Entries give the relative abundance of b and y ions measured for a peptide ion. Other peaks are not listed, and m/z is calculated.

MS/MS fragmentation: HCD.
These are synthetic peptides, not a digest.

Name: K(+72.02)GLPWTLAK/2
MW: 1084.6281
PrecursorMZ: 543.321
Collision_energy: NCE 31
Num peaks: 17
147.11 25 y1
218.15 17 y2
258.14 63 b2
331.23 7 y3
358.21 11 y6 2+
371.23 72 b3
414.75 2 y7 2+
432.28 15 y4
443.26 1 y8 2+
618.36 10 y5
654.36 1 b5
715.41 100 y6
755.41 4 b6
828.50 12 y7
868.49 1 b7
885.52 22 y8
939.53 1 b8

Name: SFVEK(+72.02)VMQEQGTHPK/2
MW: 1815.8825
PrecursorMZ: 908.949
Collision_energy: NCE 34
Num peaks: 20
147.11 21 y1
235.11 77 b2
244.17 27 y2
334.18 37 b3
381.22 23 y3
463.22 69 b4
528.25 3 y9 2+
539.29 19 y5
663.33 23 b5
667.35 12 y6
677.84 5 y11 2+
762.40 17 b6
791.90 3 y13 2+
796.39 21 y7
865.43 45 y14 2+
924.45 30 y8
1055.49 100 y9
1154.56 62 y10
1354.68 26 y11
1483.72 27 y12

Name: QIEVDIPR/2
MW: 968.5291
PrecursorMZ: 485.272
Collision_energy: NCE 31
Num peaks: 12
175.12 60 y1
242.15 13 b2
250.65 1 y4 2+
272.17 57 y2
364.70 1 y6 2+
371.19 4 b3
385.26 60 y3
500.28 69 y4
599.35 42 y5
698.37 1 b6
728.39 100 y6
841.48 9 y7

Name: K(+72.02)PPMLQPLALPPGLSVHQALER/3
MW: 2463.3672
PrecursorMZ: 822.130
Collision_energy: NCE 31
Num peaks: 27
175.12 62 y1
298.18 37 b2
395.23 7 b3
417.25 2 y3
432.74 12 b7 2+
488.28 6 y4
489.28 13 b8 2+
524.80 8 b9 2+
555.31 53 y10 2+
581.34 8 b10 2+
603.83 20 y11 2+
616.34 13 y5
652.36 100 y12 2+
678.39 4 b12 2+
744.42 7 y14 2+
753.40 21 y6
763.44 2 b14 2+
767.41 50 b6
849.49 28 y16 2+
913.52 1 y17 2+
1048.59 7 b9
1052.58 12 y9
1084.11 6 y20 2+
1109.61 11 y10
1161.67 19 b10
1206.66 21 y11
1303.71 55 y12

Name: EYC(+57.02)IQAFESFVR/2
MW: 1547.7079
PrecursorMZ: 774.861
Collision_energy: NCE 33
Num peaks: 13
175.12 35 y1
274.19 5 y2
293.11 10 b2
421.26 7 y3
453.14 26 b3
508.29 28 y4
637.33 22 y5
765.32 1 b6
784.40 47 y6
855.44 83 y7
983.49 100 y8
1096.58 46 y9
1256.61 28 y10

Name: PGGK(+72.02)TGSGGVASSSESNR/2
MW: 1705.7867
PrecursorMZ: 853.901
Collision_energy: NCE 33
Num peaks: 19
155.08 8 b2
175.12 15 y1
212.10 17 b3
376.19 17 y3
412.22 64 b4
513.27 13 b5
570.29 6 b6
592.27 12 y5
679.30 14 y6
766.33 37 y7
837.37 54 y8
870.43 11 b10
936.44 10 y9
993.46 28 y10
1050.48 58 y11
1137.51 35 y12
1194.53 95 y13
1295.58 100 y14
1609.74 18 y17

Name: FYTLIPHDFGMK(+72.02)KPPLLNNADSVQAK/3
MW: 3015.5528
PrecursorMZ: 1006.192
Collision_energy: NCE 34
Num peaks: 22
147.11 32 y1
218.15 18 y2
311.14 36 b2
346.21 13 y3
412.19 66 b3
445.28 9 y4
525.27 23 b4
532.31 24 y5
635.34 12 y12 2+
683.87 44 y13 2+
718.37 11 y7
832.42 8 y8
946.46 10 y9
1059.54 16 y10
1141.58 9 y20 2+
1190.11 29 y21 2+
1246.65 6 y22 2+
1269.68 26 y12
1353.72 7 y24 2+
1366.73 100 y13
1494.83 13 y14
1522.74 12 b12

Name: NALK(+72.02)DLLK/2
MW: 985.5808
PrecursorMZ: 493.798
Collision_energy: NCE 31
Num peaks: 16
147.11 53 y1
186.09 71 b2
260.20 22 y2
299.17 19 b3
344.72 2 y5 2+
364.20 1 b6 2+
373.28 15 y3
401.26 17 y6 2+
436.78 4 y7 2+
488.31 26 y4
499.29 2 b4
614.31 3 b5
688.42 100 y5
727.40 2 b6
801.51 90 y6
872.55 15 y7

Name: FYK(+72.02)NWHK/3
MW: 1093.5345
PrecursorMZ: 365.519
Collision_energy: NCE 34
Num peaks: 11
142.59 2 y2 2+
147.11 52 y1
284.17 100 y2
292.65 2 y4 2+
311.14 3 b2
392.71 22 y5 2+
470.25 30 y3
474.24 9 y6 2+
511.26 5 b3
584.29 50 y4
784.41 50 y5

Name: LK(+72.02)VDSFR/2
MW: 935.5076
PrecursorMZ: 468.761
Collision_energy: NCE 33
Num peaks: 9
175.12 18 y1
314.21 17 b2
322.19 2 y2
409.22 44 y3
412.22 4 y6 2+
413.28 2 b3
524.25 34 y4
623.31 100 y5
823.43 42 y6

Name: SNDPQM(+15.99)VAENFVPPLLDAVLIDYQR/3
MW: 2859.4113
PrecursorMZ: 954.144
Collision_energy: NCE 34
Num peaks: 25
175.12 30 y1
202.08 6 b2
303.18 3 y2
317.11 6 b3
466.24 42 y3
542.22 5 b5
581.27 17 y4
689.26 8 b6
694.35 25 y5
708.40 7 y12 2+
756.92 100 y13 2+
788.32 19 b7
807.44 29 y6
859.36 6 b8
906.50 15 y7
977.54 26 y8
988.40 5 b9
1092.57 27 y9
1102.45 7 b10
1205.65 22 y10
1249.52 10 b11
1318.74 14 y11
1348.58 6 b12
1415.79 21 y12
1512.84 56 y13